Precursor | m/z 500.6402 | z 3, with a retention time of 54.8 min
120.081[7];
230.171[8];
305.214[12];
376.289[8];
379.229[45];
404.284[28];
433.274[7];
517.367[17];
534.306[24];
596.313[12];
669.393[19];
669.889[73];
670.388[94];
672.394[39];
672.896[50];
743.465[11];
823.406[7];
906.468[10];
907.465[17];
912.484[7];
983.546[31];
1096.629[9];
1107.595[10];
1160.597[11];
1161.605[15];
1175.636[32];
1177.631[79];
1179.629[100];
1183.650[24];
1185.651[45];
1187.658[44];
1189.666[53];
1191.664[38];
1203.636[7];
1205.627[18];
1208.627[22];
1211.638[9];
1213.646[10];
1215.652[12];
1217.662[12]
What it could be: no peptide assigned
Observed mass: 1498.899 Da

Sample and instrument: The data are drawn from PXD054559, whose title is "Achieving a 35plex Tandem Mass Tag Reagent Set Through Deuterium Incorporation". This one is from Homo sapiens. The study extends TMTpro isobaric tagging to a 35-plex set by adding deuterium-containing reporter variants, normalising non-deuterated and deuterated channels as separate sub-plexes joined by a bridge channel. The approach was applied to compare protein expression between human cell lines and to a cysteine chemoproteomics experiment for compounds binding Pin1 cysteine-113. Digestion enzyme: trypsin. Fragmentation = HCD.